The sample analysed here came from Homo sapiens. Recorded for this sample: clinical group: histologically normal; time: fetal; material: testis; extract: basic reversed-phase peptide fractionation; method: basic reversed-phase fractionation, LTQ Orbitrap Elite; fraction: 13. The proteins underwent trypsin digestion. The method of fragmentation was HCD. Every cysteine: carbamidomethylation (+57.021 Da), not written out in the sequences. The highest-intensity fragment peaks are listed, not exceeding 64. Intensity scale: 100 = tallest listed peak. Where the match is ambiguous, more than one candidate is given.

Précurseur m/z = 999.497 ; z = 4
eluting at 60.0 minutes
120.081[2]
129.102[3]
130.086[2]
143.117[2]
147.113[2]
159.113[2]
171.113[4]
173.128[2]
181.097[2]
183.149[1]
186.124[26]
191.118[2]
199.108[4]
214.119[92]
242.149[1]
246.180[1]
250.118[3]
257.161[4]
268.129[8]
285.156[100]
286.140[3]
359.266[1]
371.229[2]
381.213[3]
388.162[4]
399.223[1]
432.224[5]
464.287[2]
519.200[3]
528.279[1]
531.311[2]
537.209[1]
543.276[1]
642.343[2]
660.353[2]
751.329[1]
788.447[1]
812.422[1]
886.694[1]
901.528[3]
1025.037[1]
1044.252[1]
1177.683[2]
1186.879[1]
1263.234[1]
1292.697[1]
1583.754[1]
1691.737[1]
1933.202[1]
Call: [+43.0058]-GIAFPTSISVNNCVCHFSPLKSDQDYILKEGDLVK [strong, 90%]
Modified residues: carbamylation on the N-terminus | Molecular formula: C176H276N46O56S2 | Calculated mass: 3993.9605 Da | Explained intensity: 88% | Cleavages seen: 12 of 34 | From protein: Proliferation-associated protein 2G4 (PA2G4, Q9UQ80) | Residues: 73-107 | Precursor neutral mass: 3993.959 Da
Peak identities: [(120.081, "imm. F"), (129.102, "y1-H2O"), (130.086, "y1-NH3"), (147.113, "y1"), (171.113, "internal-PT-CO"), (181.097, "internal-PT-H2O"), (186.124, "a2"), (199.108, "internal-PT"), (214.119, "b2"), (246.180, "y2"), (257.161, "a3"), (268.129, "internal-PTS-H2O"), (285.156, "b3"), (286.140, "internal-PTS"), (359.266, "y3"), (371.229, "internal-LKE"), (399.223, "internal-PTSI"), (432.224, "b4"), (531.311, "y5"), (642.343, "y6-H2O"), (660.353, "y6"), (788.447, "y7"), (812.422, "b8-H2O"), (901.528, "y8"), (1177.683, "y10"), (1292.697, "y11")]